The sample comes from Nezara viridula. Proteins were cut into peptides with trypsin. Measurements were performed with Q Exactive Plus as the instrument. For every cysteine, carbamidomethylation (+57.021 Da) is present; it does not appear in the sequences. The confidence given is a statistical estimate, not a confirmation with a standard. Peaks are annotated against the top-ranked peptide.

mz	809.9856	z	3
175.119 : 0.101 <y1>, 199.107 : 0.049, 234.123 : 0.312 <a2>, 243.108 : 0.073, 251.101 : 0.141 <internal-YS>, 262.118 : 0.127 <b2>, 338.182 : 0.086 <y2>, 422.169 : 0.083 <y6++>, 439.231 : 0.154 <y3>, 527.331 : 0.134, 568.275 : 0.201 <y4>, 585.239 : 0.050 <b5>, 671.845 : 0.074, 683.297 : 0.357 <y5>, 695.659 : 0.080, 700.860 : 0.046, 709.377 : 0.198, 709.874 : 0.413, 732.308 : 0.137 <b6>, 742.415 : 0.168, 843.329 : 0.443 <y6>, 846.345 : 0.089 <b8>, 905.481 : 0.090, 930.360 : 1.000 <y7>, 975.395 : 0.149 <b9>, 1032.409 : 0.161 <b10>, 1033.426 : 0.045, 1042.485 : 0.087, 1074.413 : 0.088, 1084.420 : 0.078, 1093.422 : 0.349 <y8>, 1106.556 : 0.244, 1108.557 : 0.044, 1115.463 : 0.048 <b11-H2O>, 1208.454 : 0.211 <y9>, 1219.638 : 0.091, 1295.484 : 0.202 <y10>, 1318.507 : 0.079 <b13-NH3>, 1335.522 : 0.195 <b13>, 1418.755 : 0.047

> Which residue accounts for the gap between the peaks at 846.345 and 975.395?
The two peaks differ by 129.050; this matches glutamate (E), residue mass 129.043.

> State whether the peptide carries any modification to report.
None to report.

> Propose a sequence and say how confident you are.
{"NFDAHFGGEGTSDYSCDETYR": "99%"}

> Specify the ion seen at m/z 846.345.
m/z 846.345 is assigned as b8, that is, the first 8 residues (NFDAHFGG), charge 1+.

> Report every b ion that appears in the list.
b2, b5, b6, b8, b9, b10 and b13.